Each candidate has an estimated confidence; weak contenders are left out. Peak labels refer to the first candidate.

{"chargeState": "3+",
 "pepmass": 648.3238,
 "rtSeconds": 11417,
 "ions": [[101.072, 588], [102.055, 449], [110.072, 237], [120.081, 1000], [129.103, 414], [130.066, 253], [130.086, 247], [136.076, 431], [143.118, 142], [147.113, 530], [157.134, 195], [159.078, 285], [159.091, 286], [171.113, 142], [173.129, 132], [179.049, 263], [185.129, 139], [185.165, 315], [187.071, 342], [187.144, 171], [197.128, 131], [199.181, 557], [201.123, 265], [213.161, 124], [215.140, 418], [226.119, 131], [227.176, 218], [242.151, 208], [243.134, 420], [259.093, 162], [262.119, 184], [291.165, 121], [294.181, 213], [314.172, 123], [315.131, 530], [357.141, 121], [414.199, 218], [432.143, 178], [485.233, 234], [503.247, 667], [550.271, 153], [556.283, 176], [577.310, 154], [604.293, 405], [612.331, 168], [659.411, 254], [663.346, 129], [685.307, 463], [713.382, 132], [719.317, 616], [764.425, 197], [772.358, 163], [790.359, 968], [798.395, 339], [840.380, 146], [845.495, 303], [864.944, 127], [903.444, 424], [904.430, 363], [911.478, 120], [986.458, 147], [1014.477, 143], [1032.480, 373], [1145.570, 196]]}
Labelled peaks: y1 = 147.113, y5 = 503.247, y6 = 604.293, y7 = 719.317, y8 = 790.359, y9 = 903.444, y10 = 1032.480, y11 = 1145.570, b2 = 187.071, b3 = 315.131, b4 = 414.199, b5 = 485.233, b6 = 556.283, b7 = 685.307, b8 = 798.395, b9 = 911.478, y1-H2O = 129.103, y1-NH3 = 130.086, y8-H2O = 772.358, y10-H2O = 1014.477, a2 = 159.078, int. VA-CO = 143.118, int. IA-CO = 157.134, int. VA = 171.113, int. IA = 185.129, int. IL-CO = 199.181, int. EI-CO = 215.140, int. IL = 227.176, int. VAA = 242.151, int. EI = 243.134, int. AEI = 314.172, int. PSGD = 357.141, Imm-Q = 101.072, Imm-E = 102.055
Match: DAQVAAEILEIADTPSGDK - 99%
PTMs: none

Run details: Species sampled: Homo sapiens. Recorded for this sample: method: Q Exactive, LC-MS/MS. Ions fragmented via HCD.